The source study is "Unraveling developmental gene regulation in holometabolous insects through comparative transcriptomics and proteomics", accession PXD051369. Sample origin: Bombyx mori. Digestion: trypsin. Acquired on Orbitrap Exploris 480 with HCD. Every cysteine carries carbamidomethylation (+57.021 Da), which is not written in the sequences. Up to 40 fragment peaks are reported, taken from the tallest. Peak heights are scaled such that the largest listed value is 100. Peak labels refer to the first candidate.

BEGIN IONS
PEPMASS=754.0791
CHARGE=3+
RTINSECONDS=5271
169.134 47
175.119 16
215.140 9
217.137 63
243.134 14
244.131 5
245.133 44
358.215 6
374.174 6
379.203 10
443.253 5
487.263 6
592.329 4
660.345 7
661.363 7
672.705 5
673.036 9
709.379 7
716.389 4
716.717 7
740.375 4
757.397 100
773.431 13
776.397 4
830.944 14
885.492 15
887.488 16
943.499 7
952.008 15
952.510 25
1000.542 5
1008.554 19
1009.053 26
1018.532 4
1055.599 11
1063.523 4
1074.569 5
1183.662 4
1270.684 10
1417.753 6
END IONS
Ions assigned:
y1 +R 175.12
y6 660.35
y7 +P 757.40
y7(2+) 379.20
y8 +K 885.49
y8(2+) 443.25
y10 +GL 1055.60
y11 +Q 1183.66
y11(2+) 592.33
y12 +S 1270.68
y13 +F 1417.75
y13(2+) 709.38
y14(2+) +K 773.43
y15(2+) +D 830.94
y16(2+) +L 887.49
y17(2+) +E 952.01
y18(2+) +I 1008.55
y18(3+) 672.71
b2 +LM 245.13
b3 +I 358.22
b4 +E 487.26
b17(2+) 943.50
y7-17 740.38
a2 217.14
IE-28 internal 215.14
IE internal 243.13
DK internal 244.13
MIE internal 374.17
y18(3+) isotope 673.04
y17(2+) isotope 952.51
y18(2+) isotope 1009.05
Proposed peptides: {"LMIELDKFSQGLKPGNNTVR": "confident"}
Mods: none
Elemental formula: C99H166N28O30S
Matched intensity: 85%
Bonds covered: 14 of 19
Protein's organism: Bombyx mori
Residues whose order the peaks leave open: L1-M2, G11-L12, G15-N17, T18-V19